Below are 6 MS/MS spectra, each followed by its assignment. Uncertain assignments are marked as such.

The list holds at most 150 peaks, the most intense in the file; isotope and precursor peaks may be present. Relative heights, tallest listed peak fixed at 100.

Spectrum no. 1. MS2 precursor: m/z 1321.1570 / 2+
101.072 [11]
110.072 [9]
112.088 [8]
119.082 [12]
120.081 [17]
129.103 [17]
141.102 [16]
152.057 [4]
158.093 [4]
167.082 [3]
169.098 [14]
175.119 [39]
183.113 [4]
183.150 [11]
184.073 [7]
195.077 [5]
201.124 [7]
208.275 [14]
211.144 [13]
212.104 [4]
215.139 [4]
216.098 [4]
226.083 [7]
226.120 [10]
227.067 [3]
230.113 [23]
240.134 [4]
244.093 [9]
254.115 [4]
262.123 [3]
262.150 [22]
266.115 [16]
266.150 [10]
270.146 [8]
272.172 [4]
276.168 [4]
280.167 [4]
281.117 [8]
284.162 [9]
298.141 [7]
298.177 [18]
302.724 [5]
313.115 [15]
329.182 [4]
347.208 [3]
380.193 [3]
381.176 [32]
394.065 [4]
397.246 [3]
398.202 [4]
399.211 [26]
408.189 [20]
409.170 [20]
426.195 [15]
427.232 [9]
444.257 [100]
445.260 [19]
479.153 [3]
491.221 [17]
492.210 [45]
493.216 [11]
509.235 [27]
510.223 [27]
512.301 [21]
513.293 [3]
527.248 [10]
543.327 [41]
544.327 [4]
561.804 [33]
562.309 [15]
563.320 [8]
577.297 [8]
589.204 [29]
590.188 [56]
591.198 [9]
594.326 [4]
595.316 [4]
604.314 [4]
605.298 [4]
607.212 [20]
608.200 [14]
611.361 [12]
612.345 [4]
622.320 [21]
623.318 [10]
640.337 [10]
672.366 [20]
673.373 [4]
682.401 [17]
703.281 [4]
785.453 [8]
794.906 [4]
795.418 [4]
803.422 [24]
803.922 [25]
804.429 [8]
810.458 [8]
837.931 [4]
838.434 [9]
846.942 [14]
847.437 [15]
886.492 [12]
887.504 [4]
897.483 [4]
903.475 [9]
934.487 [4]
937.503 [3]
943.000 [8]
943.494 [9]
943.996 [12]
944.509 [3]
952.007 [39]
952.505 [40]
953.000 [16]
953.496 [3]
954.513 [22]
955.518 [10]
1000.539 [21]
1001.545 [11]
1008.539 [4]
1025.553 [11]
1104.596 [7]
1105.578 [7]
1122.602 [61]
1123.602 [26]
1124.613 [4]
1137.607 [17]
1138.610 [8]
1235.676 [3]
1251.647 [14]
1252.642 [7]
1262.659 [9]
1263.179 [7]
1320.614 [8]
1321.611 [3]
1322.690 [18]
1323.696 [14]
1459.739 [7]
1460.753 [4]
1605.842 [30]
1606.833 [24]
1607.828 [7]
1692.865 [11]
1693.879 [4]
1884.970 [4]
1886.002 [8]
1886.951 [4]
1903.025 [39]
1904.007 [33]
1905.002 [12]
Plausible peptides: {"QDS[Phospho]LTIPLSPSVANHNTIEVPATR with an M+1 precursor": "85%", "QDSLT[Phospho]IPLSPSVANHNTIEVPATR with an M+1 precursor": "15%"}
The peaks do not settle the modification site.
Formula: C110H183N32O41P
Share of listed intensity explained: 50%
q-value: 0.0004
From protein: HAD-superfamily hydrolase (cut-1, V5IM63)
Position in protein: 62-85
Peak labels under the best match: a1 (101.072) | Imm-H (110.072) | Imm-R-NH3 (112.088) | internal PA-CO (141.102) | y1-NH3 (158.093) | internal PA (169.098) | y1 (175.119) | internal LS-H2O (183.113) | internal IP-CO (183.150) | internal LS (201.124) | internal IP (211.144) | internal LT (215.139) | a2 (216.098) | b2-H2O (226.083) | b2-NH3 (227.067) | b2 (244.093) | internal PSV-H2O (266.150) | internal PAT (270.146) | y2 (276.168) | internal PLS-H2O (280.167) | internal PSV (284.162) | internal PLS (298.177) | b3-H3PO4 (313.115) | internal NTI (329.182) | y3 (347.208) | b3-NH3 (394.065) | b4-H3PO4 (426.195) | y4-NH3 (427.232) | y4 (444.257) | y4 M+1 (445.260) | b5-H3PO4 (527.248) | y5 (543.327) | y5 M+1 (544.327) | b5-H2O (607.212) | b5-NH3 (608.200) | b6-H3PO4 (640.337) | y6 (672.366) | y6 M+1 (673.373) | y7 (785.453) | y15-NH3^2 (794.906) | y15^2 (803.422) | y15^2 M+1 (803.922) | y15^2 M+2 (804.429) | y16-H2O^2 (837.931) | y16-NH3^2 (838.434) | y16^2 (846.942) | y16^2 M+1 (847.437) | y8 (886.492) | y17^2 (903.475) | b9-H3PO4 (937.503) | y18-H2O^2 (943.000) | y18-H2O^2 M+1 (943.494) | y18-H2O^2 M+2 (943.996) | y18^2 (952.007) | y18^2 M+1 (952.505) | y18^2 M+2 (953.000) | y18^2 M+3 (953.496) | y9 (1000.539) | y9 M+1 (1001.545) | y19^2 (1008.539) | y10 (1137.607) | y10 M+1 (1138.610) | y11 (1251.647) | y11 M+1 (1252.642) | y15 (1605.842) | y15 M+1 (1606.833) | y15 M+2 (1607.828) | y16 (1692.865) | y16 M+1 (1693.879) | y18-H2O (1884.970) | y18-NH3 (1886.002) | y18 (1903.025)

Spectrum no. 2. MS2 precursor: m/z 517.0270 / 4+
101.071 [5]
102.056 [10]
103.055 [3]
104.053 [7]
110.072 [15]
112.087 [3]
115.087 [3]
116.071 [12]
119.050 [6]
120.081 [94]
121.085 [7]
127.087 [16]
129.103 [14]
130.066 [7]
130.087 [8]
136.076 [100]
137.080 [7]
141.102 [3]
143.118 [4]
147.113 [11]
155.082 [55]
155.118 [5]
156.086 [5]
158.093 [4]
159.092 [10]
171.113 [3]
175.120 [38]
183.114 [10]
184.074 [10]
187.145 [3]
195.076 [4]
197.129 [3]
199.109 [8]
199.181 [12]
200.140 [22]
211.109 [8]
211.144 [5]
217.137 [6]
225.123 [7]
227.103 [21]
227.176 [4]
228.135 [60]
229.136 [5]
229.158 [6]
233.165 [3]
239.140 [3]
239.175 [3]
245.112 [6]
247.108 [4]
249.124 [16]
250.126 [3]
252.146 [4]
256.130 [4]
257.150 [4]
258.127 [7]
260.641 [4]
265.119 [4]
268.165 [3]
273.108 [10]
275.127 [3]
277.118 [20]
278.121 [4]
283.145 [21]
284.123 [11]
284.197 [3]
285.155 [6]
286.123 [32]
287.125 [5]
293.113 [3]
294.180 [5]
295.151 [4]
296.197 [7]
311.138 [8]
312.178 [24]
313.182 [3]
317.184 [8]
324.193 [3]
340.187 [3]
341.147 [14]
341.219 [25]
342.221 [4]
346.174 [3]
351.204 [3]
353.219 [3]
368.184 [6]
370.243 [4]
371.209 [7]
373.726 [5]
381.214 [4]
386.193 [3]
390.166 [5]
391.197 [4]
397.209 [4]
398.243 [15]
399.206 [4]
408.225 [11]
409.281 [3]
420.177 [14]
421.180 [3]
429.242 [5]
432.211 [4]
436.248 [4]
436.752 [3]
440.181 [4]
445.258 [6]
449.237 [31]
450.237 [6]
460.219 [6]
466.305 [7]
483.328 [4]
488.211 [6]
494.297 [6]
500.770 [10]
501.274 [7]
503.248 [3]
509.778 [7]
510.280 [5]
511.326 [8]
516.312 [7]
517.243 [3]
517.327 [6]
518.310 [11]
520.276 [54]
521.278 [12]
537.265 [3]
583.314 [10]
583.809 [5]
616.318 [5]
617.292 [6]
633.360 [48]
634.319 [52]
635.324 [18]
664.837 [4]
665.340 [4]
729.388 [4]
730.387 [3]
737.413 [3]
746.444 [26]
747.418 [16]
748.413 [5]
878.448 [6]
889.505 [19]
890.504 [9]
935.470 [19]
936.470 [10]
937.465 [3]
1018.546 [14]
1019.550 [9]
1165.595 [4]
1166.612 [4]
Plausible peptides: {"INILGPEYFEE[Methyl]LLAHHR": "90%"}
Formula: C96H145N25O26
Share of listed intensity explained: 69%
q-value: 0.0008
From protein: Acetolactate synthase small subunit (ilv-4, Q1K5I3)
Position in protein: 182-198
Peak labels: Imm-E (102.056) | Imm-H (110.072) | Imm-R-NH3 (112.087) | Imm-F (120.081) | Imm-F M+1 (121.085) | internal GP-CO (127.087) | Imm-Y (136.076) | Imm-Y M+1 (137.080) | internal LG-CO (143.118) | internal GP (155.082) | internal GP M+1 (156.086) | y1-NH3 (158.093) | internal LG (171.113) | y1 (175.120) | internal PE-CO (199.109) | internal IL-CO (199.181) | a2 (200.140) | b2-NH3 (211.109) | y3^2 (225.123) | internal PE (227.103) | internal IL (227.176) | b2 (228.135) | b2 M+1 (229.136) | internal E[Methyl]L-H2O (239.140) | internal EE[Methyl]-CO (245.112) | internal FE-CO (249.124) | internal FE-CO M+1 (250.126) | internal E[Methyl]L (257.150) | y4^2 (260.641) | internal EY-CO (265.119) | internal LGP (268.165) | internal EE[Methyl] (273.108) | internal HH (275.127) | internal FE (277.118) | internal FE M+1 (278.121) | internal YF-CO (283.145) | internal GPE (284.123) | internal ILG (284.197) | internal EY (293.113) | y2-NH3 (295.151) | internal YF (311.138) | y2 (312.178) | y2 M+1 (313.182) | y5^2 (317.184) | b3-NH3 (324.193) | y8^3 (340.187) | b3 (341.219) | b3 M+1 (342.221) | internal EE[Methyl]L-H2O (368.184) | y6^2 (373.726) | internal EE[Methyl]L (386.193) | internal PEY (390.166) | internal LGPE (397.209) | internal NILG (398.243) | internal FEE[Methyl] (420.177) | internal FEE[Methyl] M+1 (421.180) | y3-NH3 (432.211) | y7-H2O^2 (436.248) | y7-H2O^2 M+1 (436.752) | internal EYF (440.181) | y7^2 (445.258) | y3 (449.237) | y3 M+1 (450.237) | a5 (483.328) | b5-NH3 (494.297) | y8-H2O^2 (500.770) | y8-H2O^2 M+1 (501.274) | y4-NH3 (503.248) | y8^2 (509.778) | y8^2 M+1 (510.280) | b5 (511.326) | y4 (520.276) | y4 M+1 (521.278) | y9^2 (583.314) | y5 (633.360) | y10^2 (664.837) | y10^2 M+1 (665.340) | b7 (737.413) | y6 (746.444) | y7 (889.505) | y7 M+1 (890.504) | y8 (1018.546) | y8 M+1 (1019.550)

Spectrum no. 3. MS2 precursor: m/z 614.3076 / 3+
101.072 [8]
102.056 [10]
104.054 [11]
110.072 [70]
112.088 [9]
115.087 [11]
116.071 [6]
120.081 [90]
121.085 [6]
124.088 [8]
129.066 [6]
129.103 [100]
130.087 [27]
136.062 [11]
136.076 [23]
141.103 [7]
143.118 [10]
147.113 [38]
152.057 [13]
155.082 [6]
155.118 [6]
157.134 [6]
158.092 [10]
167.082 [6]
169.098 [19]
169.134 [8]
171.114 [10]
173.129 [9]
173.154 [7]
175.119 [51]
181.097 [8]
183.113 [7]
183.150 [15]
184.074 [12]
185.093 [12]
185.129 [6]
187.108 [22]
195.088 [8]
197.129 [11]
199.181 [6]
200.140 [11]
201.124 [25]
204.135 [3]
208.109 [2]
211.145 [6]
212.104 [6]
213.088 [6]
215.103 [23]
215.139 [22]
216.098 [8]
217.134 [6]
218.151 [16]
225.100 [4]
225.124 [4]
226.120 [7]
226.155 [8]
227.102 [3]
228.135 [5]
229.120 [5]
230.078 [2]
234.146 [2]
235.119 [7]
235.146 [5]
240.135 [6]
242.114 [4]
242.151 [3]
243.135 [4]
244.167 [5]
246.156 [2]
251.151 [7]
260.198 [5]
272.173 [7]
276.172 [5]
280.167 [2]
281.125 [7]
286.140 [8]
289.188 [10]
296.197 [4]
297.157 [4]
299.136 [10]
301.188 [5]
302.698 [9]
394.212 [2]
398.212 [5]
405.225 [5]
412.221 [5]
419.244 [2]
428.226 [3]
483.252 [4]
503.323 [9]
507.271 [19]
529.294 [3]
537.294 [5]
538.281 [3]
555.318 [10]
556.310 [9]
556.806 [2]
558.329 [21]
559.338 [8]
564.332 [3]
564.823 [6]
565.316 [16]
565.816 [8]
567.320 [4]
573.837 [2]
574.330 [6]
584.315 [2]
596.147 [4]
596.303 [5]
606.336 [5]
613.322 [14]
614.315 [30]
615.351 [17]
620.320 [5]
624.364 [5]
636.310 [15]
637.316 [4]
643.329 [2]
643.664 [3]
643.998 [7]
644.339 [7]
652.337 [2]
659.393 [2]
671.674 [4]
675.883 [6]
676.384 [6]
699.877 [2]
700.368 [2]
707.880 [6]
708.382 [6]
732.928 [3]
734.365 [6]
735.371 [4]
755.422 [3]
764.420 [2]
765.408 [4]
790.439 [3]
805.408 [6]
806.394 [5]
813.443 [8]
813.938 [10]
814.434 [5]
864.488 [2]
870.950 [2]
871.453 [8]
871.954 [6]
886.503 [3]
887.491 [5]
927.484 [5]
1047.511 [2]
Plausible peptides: not identified

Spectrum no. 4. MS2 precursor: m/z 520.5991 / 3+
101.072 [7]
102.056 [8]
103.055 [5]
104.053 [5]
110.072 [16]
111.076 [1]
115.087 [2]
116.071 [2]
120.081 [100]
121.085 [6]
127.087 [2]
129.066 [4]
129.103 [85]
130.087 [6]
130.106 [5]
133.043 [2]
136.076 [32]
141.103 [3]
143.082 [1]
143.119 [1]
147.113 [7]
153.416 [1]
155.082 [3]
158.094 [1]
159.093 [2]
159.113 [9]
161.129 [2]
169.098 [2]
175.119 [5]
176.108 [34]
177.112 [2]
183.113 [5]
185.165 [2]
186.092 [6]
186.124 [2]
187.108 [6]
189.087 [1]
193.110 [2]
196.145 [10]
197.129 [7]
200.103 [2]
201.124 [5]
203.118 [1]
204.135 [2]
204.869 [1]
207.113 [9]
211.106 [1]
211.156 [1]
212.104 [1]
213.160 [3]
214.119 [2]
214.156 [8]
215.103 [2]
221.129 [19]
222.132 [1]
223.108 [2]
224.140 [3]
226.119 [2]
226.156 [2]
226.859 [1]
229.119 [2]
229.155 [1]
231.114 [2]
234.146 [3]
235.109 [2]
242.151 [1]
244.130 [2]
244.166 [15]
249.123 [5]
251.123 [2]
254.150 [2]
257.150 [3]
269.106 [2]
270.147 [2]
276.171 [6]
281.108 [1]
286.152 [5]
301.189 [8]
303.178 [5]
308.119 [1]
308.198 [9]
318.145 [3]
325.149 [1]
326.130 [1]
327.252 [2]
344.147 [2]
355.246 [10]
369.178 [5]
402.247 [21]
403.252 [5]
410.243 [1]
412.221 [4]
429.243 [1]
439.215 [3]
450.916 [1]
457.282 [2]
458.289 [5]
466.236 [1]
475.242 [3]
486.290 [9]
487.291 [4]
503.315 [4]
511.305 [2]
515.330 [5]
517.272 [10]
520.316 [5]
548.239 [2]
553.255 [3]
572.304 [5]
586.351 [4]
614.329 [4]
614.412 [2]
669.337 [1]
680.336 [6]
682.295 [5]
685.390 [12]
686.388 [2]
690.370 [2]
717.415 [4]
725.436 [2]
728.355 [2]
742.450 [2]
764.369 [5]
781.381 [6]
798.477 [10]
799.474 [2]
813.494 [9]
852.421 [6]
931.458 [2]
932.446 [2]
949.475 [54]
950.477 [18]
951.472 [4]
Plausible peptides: {"FTSFKPATYDVNR[Methyl]": "35%"}
Peak labels: Imm-F (120.081) | Imm-F M+1 (121.085) | Imm-Y (136.076) | a2 (221.129) | a2 M+1 (222.132) | b2-H2O (231.114) | b2 (249.123) | internal PAT (270.147) | y2-NH3 (286.152) | y2 (303.178) | b3-H2O (318.145) | y3 (402.247) | y3 M+1 (403.252) | y8-H2O^2 (466.236) | y8^2 (475.242) | y4 (517.272) | internal PATYD (548.239) | y5 (680.336) | y6 (781.381) | y7 (852.421) | y8-H2O (931.458) | y8-NH3 (932.446) | y8 (949.475) | y8 M+1 (950.477) | y8 M+2 (951.472)

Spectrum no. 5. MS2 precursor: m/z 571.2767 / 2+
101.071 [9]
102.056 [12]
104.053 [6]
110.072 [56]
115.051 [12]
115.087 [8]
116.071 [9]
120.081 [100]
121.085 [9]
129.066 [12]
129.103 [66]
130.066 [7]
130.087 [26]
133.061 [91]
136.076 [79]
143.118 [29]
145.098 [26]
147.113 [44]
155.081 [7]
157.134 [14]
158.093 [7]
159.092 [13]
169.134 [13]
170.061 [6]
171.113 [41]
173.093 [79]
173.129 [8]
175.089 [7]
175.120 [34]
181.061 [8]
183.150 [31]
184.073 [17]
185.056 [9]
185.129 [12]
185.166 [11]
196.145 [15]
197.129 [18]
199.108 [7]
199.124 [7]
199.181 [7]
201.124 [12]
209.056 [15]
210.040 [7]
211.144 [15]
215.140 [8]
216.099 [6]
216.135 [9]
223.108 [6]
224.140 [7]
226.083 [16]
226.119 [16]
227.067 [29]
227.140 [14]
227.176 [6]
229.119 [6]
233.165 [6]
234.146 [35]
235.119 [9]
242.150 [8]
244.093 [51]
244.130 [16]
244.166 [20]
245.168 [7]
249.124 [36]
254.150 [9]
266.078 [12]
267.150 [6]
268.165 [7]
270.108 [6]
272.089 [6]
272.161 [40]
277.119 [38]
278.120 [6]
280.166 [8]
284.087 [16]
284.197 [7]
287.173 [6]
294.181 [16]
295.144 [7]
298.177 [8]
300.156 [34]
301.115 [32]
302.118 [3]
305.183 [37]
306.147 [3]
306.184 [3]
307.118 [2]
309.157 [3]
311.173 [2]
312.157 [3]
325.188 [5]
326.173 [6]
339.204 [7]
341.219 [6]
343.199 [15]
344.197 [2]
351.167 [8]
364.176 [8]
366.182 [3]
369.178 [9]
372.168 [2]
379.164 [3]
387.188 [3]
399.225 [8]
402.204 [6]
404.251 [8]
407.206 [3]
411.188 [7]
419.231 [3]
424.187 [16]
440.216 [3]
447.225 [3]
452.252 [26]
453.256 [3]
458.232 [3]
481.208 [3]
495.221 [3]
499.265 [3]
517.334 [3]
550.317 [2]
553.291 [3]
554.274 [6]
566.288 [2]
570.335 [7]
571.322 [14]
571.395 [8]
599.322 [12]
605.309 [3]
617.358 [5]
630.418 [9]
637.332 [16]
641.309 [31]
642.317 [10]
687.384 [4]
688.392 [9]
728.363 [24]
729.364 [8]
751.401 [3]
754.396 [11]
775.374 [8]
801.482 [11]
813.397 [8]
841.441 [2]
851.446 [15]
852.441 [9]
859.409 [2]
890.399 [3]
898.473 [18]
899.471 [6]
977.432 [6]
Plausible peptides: no confident match

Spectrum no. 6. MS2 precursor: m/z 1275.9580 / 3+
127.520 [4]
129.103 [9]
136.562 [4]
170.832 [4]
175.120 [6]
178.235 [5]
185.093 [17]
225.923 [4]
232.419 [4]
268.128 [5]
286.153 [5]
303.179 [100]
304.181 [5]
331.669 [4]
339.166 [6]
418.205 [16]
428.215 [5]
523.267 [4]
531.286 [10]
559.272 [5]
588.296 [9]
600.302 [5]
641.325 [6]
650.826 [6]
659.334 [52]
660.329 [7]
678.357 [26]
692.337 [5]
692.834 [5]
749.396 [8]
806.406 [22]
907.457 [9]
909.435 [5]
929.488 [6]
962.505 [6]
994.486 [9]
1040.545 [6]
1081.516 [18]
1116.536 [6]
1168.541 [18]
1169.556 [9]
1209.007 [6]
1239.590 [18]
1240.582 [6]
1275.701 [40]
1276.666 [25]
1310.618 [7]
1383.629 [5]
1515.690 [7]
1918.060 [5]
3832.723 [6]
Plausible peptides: {"KSEATAAPSATTTTTITTTSTTTTTSAASSSTGAFLDQR with an M+1 precursor": "90%"}
Formula: C156H262N44O67
Share of listed intensity explained: 65%
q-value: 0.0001
From protein: Uncharacterized protein (NCU06420, Q7RYZ5)
Position in protein: 34-72
Peak labels: y1 (175.120) | internal PS (185.093) | y2-NH3 (286.153) | y2 (303.179) | y2 M+1 (304.181) | y3 (418.205) | y4 (531.286) | internal PSATTT (559.272) | b6 (588.296) | b13-H2O^2 (600.302) | b7-H2O (641.325) | b14-H2O^2 (650.826) | b7 (659.334) | y5 (678.357) | y6 (749.396) | y7 (806.406) | y8 (907.457) | y9 (994.486) | y10 (1081.516) | b12 (1116.536) | y11 (1168.541) | y12 (1239.590) | y13 (1310.618)

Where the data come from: The sample is from Neurospora crassa. Proteins were digested with trypsin. Data were collected on Q Exactive.